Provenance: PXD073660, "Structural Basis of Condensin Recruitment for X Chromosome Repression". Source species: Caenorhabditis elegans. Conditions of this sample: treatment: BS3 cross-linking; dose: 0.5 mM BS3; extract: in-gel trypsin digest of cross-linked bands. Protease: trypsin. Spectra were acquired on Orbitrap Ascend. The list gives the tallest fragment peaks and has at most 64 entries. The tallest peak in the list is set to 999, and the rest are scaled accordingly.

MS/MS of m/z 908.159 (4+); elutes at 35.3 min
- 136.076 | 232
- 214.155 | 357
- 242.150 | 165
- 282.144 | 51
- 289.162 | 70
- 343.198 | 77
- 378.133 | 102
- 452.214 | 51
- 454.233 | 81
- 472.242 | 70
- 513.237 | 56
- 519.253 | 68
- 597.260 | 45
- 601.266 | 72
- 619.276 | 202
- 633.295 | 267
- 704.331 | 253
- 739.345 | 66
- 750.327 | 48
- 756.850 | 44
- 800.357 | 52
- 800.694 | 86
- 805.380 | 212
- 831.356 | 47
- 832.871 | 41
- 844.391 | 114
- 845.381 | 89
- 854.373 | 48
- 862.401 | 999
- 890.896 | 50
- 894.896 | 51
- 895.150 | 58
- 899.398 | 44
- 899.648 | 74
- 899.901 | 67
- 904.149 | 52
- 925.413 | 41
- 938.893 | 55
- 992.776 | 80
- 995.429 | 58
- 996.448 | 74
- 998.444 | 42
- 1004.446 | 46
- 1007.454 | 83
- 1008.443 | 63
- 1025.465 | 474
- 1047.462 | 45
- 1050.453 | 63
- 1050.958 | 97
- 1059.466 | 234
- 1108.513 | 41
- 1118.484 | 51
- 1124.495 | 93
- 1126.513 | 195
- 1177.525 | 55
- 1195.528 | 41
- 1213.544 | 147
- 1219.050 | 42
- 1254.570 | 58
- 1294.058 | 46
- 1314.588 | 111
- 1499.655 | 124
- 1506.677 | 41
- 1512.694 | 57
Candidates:
1. (+57.02)-ALTEM(+15.99)PDYQAADERPNNQPTTSTYGTANTENR (confidence 65%)
Peak identities: [(136.076, "Imm-Y"), (214.155, "a(2)"), (242.150, "b(2)"), (289.162, "y(2)"), (343.198, "b(3)"), (378.133, "internal TEM(+15.99)"), (454.233, "b(4)-H2O"), (472.242, "b(4)"), (513.237, "y(9)^2"), (519.253, "y(4)"), (601.266, "b(5)-H2O"), (619.276, "b(5)"), (633.295, "y(5)"), (704.331, "y(6)"), (756.850, "y(14)^2"), (805.380, "y(7)"), (831.356, "b(7)"), (832.871, "b(14)^2"), (844.391, "y(8)-H2O"), (845.381, "y(8)-NH3"), (862.401, "y(8)"), (995.429, "b(17)^2"), (1004.446, "y(27)^3"), (1007.454, "y(9)-H2O"), (1008.443, "y(9)-NH3"), (1025.465, "y(9)"), (1050.453, "b(18)-H2O^2"), (1050.958, "b(18)-NH3^2"), (1059.466, "b(18)^2"), (1126.513, "y(10)"), (1195.528, "y(11)-H2O"), (1213.544, "y(11)"), (1219.050, "y(22)^2"), (1254.570, "y(23)^2"), (1314.588, "y(12)"), (1512.694, "y(14)")]